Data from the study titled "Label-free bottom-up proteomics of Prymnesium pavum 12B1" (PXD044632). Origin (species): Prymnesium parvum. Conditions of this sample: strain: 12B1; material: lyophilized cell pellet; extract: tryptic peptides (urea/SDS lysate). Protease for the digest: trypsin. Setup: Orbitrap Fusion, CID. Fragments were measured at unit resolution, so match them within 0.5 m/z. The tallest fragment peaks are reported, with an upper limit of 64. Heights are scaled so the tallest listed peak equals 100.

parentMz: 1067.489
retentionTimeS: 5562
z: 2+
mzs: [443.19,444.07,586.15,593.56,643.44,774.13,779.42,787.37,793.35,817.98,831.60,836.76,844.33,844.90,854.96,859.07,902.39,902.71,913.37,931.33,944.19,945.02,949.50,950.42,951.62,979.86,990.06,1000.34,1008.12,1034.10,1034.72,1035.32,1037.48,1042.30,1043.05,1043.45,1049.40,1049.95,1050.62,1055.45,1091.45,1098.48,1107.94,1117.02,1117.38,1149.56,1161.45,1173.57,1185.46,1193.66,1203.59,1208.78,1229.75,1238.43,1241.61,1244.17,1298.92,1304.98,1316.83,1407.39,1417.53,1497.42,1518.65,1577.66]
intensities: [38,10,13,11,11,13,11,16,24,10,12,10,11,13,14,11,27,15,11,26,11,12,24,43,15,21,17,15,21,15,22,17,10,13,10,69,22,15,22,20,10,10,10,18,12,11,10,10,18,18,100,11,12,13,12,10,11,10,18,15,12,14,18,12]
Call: AADGGGQNFIC(cam)PDGMGALVQR, 0.90
Mods: carbamidomethylation on C11; Formula: C88H140N28O30S2; Bond coverage: 6 of 20; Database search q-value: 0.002; Source protein: Amine oxidase domain-containing protein (AB1Y20_021682, A0AB34JMX2); Location: 100-120; Order not shown by the fragments: A1-Q7, N8-I10, P12-D13, G14-M15, A17-R21
Ion assignments: y11+ 1203.59, y10+ 1043.45, b10+ 931.33, y5+ 586.15, y14+ 1577.66, y8+ 831.60, y6+ 643.44, b10-H2O+ 913.37, b11+ 1091.45